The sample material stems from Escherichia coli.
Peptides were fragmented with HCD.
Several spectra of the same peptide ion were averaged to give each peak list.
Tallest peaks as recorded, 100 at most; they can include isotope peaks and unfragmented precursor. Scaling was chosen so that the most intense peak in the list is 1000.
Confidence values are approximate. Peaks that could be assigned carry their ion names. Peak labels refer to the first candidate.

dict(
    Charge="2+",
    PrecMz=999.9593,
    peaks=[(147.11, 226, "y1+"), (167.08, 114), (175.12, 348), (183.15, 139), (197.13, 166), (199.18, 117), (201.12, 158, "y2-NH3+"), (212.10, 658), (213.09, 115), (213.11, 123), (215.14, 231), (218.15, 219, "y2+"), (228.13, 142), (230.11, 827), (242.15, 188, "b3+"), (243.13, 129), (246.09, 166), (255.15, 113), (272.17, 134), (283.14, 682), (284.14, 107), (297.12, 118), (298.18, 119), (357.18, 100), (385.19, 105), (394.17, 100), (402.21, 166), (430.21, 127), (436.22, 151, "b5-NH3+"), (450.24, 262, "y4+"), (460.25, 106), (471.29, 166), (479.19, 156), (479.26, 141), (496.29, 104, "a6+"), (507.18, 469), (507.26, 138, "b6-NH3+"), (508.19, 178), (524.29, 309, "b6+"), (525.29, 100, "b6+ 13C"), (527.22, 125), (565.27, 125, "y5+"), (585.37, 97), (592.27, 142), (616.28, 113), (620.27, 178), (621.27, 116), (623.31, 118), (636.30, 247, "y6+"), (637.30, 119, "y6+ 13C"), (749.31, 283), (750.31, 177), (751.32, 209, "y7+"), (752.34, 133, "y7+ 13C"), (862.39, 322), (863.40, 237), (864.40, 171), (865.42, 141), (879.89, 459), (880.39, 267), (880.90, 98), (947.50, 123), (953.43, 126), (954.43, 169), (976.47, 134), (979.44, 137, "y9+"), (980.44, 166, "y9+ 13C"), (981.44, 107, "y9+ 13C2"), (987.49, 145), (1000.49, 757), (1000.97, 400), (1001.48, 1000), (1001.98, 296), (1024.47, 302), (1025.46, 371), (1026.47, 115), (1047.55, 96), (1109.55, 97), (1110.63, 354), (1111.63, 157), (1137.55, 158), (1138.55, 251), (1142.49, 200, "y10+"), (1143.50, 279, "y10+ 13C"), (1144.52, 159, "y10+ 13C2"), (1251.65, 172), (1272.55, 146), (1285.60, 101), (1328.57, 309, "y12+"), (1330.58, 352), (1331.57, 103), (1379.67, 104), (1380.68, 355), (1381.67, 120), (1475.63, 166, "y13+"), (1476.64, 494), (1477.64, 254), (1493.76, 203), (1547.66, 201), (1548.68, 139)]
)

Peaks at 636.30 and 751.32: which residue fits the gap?
The residue mass of aspartate (D) is 115.03, which matches the gap of 115.02.

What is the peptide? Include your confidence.
AGLPNAFGEYDLDADTMAK
Estimated confidence: 99%
Alternative assignments: -

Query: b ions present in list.
b3 and b6.